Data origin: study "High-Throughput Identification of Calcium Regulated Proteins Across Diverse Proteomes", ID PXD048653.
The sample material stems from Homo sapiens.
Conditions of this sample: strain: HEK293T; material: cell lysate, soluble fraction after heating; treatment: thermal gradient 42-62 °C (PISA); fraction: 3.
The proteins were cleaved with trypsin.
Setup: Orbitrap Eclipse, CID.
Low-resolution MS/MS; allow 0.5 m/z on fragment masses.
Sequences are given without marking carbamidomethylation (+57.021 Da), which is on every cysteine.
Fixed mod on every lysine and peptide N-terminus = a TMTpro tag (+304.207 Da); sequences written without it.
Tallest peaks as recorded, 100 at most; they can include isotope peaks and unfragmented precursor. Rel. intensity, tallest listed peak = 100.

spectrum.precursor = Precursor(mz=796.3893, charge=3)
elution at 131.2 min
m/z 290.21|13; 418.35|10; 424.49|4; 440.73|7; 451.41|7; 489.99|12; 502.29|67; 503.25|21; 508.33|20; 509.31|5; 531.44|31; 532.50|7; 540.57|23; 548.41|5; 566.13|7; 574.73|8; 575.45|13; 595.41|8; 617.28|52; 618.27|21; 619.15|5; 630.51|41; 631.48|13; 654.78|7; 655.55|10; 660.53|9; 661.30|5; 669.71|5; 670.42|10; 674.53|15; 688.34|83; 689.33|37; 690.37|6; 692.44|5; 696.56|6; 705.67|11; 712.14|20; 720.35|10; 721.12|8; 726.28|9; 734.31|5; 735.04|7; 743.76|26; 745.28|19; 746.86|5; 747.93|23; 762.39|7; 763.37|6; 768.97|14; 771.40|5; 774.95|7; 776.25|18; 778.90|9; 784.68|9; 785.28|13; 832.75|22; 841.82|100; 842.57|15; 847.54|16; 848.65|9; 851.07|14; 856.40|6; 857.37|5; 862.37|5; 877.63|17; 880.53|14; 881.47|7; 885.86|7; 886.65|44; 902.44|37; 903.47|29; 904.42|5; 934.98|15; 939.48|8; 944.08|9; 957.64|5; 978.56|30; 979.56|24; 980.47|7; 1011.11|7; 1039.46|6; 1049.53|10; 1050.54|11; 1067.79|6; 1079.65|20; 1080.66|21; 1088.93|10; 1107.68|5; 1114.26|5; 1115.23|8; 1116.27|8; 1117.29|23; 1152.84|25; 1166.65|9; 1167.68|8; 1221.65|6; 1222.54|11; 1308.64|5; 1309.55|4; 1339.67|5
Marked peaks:
y2	290.21
b1	418.35
y4	502.29
y4 iso1	503.25
b2	531.44
b2 iso1	532.50
y5	617.28
y5 iso1	618.27
b3	630.51
b3 iso1	631.48
y12++	654.78
y6	688.34
y6 iso1	689.33
y13++	705.67
b11++	743.76
b13-H2O++	841.82
b5	847.54
b5 iso1	848.65
y8	902.44
b6	978.56
b6 iso1	979.56
y9	1049.53
b7	1079.65
b8	1166.65
b8 iso1	1167.68
y11	1221.65
y12	1308.64
y12 iso1	1309.55
Peptide candidates:
#1 LIVCGMTSN[Deamidated]GFTIADPDDR (prob. 70%)
Neutral mass: 2386.146 Da